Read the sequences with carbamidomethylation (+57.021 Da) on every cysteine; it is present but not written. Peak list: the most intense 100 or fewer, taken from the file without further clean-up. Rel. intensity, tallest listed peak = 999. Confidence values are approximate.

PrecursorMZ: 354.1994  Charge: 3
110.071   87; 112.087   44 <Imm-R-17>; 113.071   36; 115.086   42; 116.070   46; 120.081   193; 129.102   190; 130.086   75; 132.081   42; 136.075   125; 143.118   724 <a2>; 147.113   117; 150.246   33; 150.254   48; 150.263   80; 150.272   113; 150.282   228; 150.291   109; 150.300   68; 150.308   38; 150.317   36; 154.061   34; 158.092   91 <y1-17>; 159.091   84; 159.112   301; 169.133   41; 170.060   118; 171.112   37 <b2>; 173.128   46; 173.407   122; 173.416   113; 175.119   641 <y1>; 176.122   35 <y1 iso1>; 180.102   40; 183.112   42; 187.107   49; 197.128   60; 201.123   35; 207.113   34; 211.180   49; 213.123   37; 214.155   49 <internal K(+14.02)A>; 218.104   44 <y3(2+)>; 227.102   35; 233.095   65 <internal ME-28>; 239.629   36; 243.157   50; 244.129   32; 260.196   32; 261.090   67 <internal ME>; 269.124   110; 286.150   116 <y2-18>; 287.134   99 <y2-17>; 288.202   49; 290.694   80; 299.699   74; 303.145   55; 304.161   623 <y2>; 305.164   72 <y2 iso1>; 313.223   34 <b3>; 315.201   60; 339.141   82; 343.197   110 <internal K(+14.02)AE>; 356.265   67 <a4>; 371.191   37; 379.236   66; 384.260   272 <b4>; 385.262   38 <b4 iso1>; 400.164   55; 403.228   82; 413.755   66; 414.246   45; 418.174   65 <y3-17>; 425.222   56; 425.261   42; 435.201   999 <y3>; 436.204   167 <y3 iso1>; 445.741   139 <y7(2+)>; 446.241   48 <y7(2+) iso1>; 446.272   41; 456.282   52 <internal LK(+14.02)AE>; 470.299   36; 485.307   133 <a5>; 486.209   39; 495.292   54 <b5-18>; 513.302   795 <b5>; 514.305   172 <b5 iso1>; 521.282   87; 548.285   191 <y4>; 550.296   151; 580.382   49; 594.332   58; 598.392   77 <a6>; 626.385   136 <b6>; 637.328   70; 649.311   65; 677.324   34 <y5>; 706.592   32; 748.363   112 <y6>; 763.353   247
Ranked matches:
1) GLK(+14.02)AELMER (confidence 90%)
Chemical formula: C45H81N13O14S | Theoretical neutral mass: 1059.5747 Da | Mass error: +1.6 ppm | Cleavages seen: 7 of 8 | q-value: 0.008 | Protein match: Heterogeneous nuclear ribonucleoprotein U (HNRNPU, Q00839) | Taxon: Homo sapiens

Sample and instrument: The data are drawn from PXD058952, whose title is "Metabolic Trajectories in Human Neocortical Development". Species: Homo sapiens. Proteins were cut into peptides with trypsin. Measured on Orbitrap Fusion (HCD).